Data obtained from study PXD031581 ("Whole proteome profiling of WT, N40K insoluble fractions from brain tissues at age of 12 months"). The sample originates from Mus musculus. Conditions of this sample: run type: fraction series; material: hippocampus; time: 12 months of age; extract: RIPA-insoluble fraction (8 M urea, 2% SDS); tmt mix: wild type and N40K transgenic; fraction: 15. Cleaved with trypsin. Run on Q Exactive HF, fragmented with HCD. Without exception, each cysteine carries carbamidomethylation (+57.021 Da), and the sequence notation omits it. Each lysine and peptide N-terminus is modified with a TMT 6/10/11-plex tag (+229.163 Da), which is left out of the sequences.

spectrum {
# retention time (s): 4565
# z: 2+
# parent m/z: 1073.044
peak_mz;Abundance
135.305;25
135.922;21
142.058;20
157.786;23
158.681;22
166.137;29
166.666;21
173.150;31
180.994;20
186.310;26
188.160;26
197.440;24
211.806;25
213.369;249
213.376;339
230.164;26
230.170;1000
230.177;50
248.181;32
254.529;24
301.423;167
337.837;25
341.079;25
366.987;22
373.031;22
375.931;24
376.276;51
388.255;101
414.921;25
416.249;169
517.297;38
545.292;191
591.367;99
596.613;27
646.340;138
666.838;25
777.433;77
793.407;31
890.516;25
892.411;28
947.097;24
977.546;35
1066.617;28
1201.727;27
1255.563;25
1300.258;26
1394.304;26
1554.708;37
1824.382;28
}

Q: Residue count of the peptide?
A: The peptide has 14 residues.

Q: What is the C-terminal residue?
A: Lysine, K.

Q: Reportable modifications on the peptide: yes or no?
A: No modification to report.

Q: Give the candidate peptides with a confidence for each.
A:
* WETFCTNSLGETNK [0.99]

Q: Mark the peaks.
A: 230.170: intact tag; 376.276: y1+; 388.255: a1+; 416.249: b1+; 517.297: a2+; 545.292: b2+; 591.367: y3+; 646.340: b3+; 777.433: y5+; 793.407: b4+; 890.516: y6+; 977.546: y7+; 1255.563: b8+; 1554.708: b11+